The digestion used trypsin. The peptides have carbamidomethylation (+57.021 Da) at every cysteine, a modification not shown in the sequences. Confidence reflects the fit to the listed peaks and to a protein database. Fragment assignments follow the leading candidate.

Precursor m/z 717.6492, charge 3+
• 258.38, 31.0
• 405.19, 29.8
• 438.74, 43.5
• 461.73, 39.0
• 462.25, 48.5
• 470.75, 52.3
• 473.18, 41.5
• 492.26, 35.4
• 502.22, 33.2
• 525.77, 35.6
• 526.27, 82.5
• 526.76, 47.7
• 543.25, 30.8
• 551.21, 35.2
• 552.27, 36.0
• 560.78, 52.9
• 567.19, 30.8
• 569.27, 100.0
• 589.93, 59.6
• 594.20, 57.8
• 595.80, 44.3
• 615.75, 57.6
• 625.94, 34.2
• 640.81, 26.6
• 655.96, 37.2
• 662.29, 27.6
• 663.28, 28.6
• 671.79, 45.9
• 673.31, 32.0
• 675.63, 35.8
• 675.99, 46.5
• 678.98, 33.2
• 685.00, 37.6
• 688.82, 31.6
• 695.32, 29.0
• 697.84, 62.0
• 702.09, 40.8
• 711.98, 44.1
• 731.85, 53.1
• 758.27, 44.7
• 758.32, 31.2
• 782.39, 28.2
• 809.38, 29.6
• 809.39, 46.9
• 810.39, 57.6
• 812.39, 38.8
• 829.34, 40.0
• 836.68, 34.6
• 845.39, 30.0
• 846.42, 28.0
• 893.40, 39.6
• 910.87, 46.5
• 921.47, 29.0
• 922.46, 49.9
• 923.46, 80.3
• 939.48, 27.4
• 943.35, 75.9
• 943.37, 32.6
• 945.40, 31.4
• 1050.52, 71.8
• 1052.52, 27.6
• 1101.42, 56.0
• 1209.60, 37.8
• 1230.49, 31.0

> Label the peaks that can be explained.
- y6, 758.27
- y8 +NA, 943.35
- y10 +SA, 1101.42
- y10++, 551.21
- y12++ +LQ, 671.79
- b5, 552.27
- b7 +QE, 809.38
- b7++, 405.19
- b8 +L, 922.46
- b8++, 461.73
- b9 +Q, 1050.52
- b9++, 525.77
- b10++ +S, 569.27
- b17++, 945.40
- y10-H3PO4++, 502.22
- y12-NH3++, 663.28
- b11-H2O++, 595.80
- b13-NH3++, 688.82
- b14-H3PO4++, 731.85
- prec-H3PO4+++, 685.00
- prec-NH3+++, 711.98

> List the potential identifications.
IHVSDQELQSANAS(ph)VDDSR - 90% or IHVSDQELQSANASVDDS(ph)R - 10%

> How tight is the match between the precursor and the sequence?
By calculation the m/z is 717.6498, which means an error of -0.9 ppm.

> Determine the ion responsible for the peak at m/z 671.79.
m/z 671.79: y12++, the last 12 residues (LQSANASVDDSR), charge 2+.